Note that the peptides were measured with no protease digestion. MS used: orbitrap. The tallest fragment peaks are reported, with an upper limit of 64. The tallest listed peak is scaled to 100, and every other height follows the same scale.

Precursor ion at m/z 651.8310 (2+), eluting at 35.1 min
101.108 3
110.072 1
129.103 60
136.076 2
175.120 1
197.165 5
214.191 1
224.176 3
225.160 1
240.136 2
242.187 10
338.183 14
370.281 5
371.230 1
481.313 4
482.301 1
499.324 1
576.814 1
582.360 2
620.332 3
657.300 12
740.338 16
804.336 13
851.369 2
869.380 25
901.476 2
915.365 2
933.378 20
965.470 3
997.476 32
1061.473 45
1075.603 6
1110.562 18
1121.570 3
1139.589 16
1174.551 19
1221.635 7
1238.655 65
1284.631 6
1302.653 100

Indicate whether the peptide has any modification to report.
Yes, report oxidation on M5.

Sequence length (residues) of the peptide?
Its length is 10 residues.

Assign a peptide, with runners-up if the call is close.
KLKEM(ox)GFDRY
Confidence: very high, 99%

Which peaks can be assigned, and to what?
{"parent": 1302.653, "y_8": 1061.473, "y_8-CH4SO": 997.476, "y_7-CH4SO": 869.380, "y_7": 933.378, "y_9": 1174.551, "y_9-CH4SO": 1110.562, "y_6-CH4SO": 740.338, "y_2": 338.183, "y_6": 804.336, "y_5": 657.300, "b_2": 242.187, "b_3": 370.281, "b_4-H2O": 481.313, "b_8": 965.470, "a_1": 101.108, "b_9": 1121.570, "b_2-H2O": 224.176, "b_8-CH4SO": 901.476, "immonium Y": 136.076, "y_7-H2O": 915.365, "b_5-CH4SO": 582.360, "b_2-NH3": 225.160, "int. LKE": 371.230, "b_4-NH3": 482.301, "b_4": 499.324, "a_2": 214.191}

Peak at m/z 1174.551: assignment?
The m/z 1174.551 peak is y_9, meaning the last 9 residues (LKEMGFDRY), charge 1+.

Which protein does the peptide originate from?
Dynein light chain Tctex-type protein 2B (DYNLT2B, Q8WW35), residues 80 to 89.